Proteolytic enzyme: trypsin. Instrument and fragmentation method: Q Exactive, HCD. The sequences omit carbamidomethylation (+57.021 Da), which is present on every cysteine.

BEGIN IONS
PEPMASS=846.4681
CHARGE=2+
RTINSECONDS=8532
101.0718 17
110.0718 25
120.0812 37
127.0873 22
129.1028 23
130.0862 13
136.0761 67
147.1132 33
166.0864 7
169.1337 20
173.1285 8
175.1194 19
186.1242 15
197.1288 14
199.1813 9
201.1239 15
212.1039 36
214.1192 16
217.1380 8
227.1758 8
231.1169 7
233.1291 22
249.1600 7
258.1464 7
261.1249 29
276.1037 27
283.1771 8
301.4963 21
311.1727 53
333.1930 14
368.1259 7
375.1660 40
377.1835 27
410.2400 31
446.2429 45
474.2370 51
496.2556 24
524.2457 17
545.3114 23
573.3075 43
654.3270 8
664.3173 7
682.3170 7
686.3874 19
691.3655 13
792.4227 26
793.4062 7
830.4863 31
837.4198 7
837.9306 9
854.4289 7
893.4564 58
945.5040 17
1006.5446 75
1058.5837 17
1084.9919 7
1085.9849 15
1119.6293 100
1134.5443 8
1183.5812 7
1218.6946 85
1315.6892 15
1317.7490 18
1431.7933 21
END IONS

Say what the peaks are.
m/z 147.1132: y1 +K
m/z 691.3655: y6
m/z 792.4227: y7 +T
m/z 893.4564: y8 +T
m/z 1006.5446: y9 +L
m/z 1119.6293: y10 +I
m/z 1218.6946: y11 +V
m/z 1317.7490: y12 +V
m/z 1431.7933: y13 +N
m/z 261.1249: b2 +YP
m/z 375.1660: b3 +N
m/z 474.2370: b4 +V
m/z 573.3075: b5 +V
m/z 686.3874: b6 +I
m/z 129.1028: y1-H2O
m/z 130.0862: y1-NH3
m/z 258.1464: y2-H2O
m/z 233.1291: a2
m/z 446.2429: a4
m/z 545.3114: a5
m/z 186.1242: internal-NV-CO
m/z 199.1813: internal-IL-CO
m/z 212.1039: internal-PN
m/z 214.1192: internal-NV
m/z 227.1758: internal-IL
m/z 311.1727: internal-PNV
m/z 410.2400: internal-PNVV
m/z 136.0761: imm Y

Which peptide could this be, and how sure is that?
* YPNVVILTTSNITEK (very high, 99%)

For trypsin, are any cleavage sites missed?
Zero missed sites.

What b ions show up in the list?
b2, b3, b4, b5 and b6.